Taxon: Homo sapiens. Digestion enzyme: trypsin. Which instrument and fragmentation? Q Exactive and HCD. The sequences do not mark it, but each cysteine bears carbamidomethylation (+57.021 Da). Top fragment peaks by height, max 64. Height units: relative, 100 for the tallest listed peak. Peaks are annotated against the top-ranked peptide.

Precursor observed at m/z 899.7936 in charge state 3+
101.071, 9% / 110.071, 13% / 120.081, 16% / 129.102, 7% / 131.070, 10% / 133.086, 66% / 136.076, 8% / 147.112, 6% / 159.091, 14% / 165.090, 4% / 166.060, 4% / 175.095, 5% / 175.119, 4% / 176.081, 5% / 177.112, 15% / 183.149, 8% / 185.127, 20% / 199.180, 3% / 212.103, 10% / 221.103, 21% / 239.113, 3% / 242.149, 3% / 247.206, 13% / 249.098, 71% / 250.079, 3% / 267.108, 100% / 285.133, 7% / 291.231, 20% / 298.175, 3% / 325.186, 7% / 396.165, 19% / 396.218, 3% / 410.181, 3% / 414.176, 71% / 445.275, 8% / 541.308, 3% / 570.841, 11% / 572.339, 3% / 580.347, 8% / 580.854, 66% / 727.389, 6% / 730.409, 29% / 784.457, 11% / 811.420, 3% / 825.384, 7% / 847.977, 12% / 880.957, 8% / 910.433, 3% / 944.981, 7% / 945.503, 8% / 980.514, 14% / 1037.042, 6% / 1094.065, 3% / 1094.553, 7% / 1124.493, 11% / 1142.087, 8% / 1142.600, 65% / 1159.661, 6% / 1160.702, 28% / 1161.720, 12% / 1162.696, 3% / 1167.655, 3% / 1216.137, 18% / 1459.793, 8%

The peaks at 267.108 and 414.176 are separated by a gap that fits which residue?
They sit 147.068 apart, and that matches phenylalanine (F) (residue mass 147.068).

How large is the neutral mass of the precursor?
2696.359 Da; that is (m/z − 1.00728) times 3.

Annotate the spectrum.
267.108 (b2) | 249.098 (b2-18) | 414.176 (b3) | 580.854 (y9^2+) | 1142.600 (y19^2+) | 730.409 (y12^2+) | 1160.702 (y9) | 185.127 (y1) | 396.165 (b3-18) | 1216.137 (y20^2+) | 120.081 (imm. F) | 159.091 (imm. W) | 980.514 (y16^2+) | 110.071 (imm. H) | 784.457 (y6) | 212.103 (int PN) | 101.071 (imm. Q) | 445.275 (y3) | 880.957 (y14^2+) | 1459.793 (y12) | 325.186 (int PNL) | 285.133 (int HF) | 944.981 (y15^2+) | 1037.042 (y17^2+) | 239.113 (a2) | 1094.065 (y18^2+) | 572.339 (y9-17^2+)

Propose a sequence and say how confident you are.
EHFPNLAQWDSPDPLR[Label:13C(6)15N(4)]PLEFLR[Label:13C(6)15N(4)] [confident, 99%]

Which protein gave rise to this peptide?
FLYWCH-type zinc finger-containing protein 1 (FLYWCH1, Q4VC44), residues 581 to 602.

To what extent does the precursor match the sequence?
Taking 899.7944 as the calculated m/z, the error equals -0.9 ppm.

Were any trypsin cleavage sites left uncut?
No site was missed.

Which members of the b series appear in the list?
b2 and b3.